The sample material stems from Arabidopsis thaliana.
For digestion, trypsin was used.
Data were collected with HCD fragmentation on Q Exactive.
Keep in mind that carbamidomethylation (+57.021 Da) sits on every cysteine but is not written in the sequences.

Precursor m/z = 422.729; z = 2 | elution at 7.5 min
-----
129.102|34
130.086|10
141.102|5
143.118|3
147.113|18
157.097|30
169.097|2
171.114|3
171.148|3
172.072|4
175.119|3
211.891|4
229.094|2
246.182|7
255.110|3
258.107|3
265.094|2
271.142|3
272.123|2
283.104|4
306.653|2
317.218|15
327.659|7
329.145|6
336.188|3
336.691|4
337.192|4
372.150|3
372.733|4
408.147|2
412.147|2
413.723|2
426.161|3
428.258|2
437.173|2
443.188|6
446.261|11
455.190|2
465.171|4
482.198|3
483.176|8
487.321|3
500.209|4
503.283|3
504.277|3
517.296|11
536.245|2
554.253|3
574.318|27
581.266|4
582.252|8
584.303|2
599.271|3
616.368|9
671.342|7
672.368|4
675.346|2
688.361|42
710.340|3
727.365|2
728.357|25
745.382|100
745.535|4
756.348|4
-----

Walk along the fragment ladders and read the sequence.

Precursor neutral mass is 843.443 Da (m/z 422.729, charge state 2+).

The y-ion series, read from the C-terminus, with a start of 19.018 (water plus a proton):
y1 147.113: +128.095 = K
y2 246.182: +99.069 = V
y3 317.218: +71.036 = A
y4 446.261: +129.043 = E
y5 517.296: +71.035 = A
y6 574.318: +57.022 = G
y7 688.361: +114.043 = N
y8 745.382: +57.021 = G
MH+ minus the last y ion: 99.07 = V

b ladder (N-terminus first), start = proton (1.007):
b(n) 157.097: +156.090 = possibly R, or G + V (order not shown)
b(n) 271.142: +114.045 = N
b(n) 599.271: +328.129 = a gap, left open
Spacing between the final b ion and MH+ minus water: 227.17 = possibly K + V (order not shown)

Matched peptide: VGNGAEAVK. Calculated mass: 843.445 Da.

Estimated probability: 0.99
Peak assignments: 745.382 y8 | 688.361 y7 | 129.102 a2 | 157.097 b2 | 574.318 y6 | 728.357 y8-NH3 | 147.113 y1 | 317.218 y3 | 517.296 y5 | 446.261 y4 | 130.086 y1-NH3 | 582.252 b7-NH3 | 671.342 y7-NH3 | 246.182 y2 | 329.145 internal GAEA | 172.072 internal GN | 581.266 b7-H2O | 171.114 internal AV | 143.118 internal AV-CO | 258.107 internal GAE | 599.271 b7 | 372.150 internal NGAE | 271.142 b3 | 229.094 internal GNG | 413.723 prec-H2O^2 | 272.123 internal AEA | 727.365 y8-H2O